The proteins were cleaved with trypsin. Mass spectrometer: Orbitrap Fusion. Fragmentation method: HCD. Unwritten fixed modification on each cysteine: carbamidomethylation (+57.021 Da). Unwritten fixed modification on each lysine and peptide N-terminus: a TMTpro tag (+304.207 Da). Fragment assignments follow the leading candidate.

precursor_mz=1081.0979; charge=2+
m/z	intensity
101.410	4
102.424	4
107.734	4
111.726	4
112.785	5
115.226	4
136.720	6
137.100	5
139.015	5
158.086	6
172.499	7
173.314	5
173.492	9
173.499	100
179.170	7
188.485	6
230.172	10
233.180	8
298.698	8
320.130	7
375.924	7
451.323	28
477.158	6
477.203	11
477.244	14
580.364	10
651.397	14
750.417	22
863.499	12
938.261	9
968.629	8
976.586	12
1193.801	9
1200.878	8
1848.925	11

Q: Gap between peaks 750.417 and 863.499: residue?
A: The gap is 113.082, which matches leucine or isoleucine (L/I), residue mass 113.084.

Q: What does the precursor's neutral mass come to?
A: 2160.181 Da = 2 × (m/z − 1.00728).

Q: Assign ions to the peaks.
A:
* 451.323 = y1 +K
* 580.364 = y2 +E
* 651.397 = y3 +A
* 750.417 = b4
* 863.499 = b5 +I
* 976.586 = b6 +L

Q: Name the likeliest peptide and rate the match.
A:
1. TICAILENYQAEK, probability 99%

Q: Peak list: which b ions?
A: b4, b5 and b6.

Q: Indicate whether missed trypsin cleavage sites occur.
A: No, none.

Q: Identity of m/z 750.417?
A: You are looking at b4 at m/z 750.417, which corresponds to the first 4 residues (TICA), charge 1+.

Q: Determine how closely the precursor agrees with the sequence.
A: The calculated m/z equals 1081.0946; accordingly, the error equals +3.1 ppm.